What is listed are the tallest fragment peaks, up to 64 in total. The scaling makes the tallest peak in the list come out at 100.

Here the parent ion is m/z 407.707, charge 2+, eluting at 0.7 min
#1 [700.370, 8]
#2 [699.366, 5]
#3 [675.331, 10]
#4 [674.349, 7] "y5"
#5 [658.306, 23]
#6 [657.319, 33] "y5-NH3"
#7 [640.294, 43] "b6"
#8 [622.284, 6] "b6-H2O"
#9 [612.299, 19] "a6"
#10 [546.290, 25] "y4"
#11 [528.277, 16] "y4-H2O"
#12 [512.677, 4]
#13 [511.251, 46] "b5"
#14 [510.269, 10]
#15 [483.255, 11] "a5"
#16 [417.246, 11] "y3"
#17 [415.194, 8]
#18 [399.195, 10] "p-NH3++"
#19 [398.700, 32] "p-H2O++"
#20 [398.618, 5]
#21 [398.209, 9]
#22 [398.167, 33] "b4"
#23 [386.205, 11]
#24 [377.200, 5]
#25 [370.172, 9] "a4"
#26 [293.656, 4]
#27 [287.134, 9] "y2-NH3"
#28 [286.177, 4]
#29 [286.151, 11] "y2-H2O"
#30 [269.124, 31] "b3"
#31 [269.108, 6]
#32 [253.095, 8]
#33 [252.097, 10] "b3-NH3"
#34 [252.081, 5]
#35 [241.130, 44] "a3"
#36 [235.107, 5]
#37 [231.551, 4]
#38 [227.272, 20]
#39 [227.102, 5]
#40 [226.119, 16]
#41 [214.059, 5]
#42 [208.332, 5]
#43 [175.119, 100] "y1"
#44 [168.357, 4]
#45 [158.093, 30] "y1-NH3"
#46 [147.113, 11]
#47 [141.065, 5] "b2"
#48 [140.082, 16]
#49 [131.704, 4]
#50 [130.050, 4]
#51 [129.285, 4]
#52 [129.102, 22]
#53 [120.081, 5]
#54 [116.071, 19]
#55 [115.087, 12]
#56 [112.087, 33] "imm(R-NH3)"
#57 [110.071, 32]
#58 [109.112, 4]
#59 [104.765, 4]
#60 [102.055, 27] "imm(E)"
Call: S[Dehydrated]AQELER
Certainty: high
Mods: dehydration on S1 | Elemental formula: C33H55N11O13 | Backbone bonds with an ion: 5 of 6 | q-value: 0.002 | Neutral mass: 813.399 Da | Residues the ladder does not order: S1-A2

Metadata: Protease: trypsin. Which fragmentation method? HCD.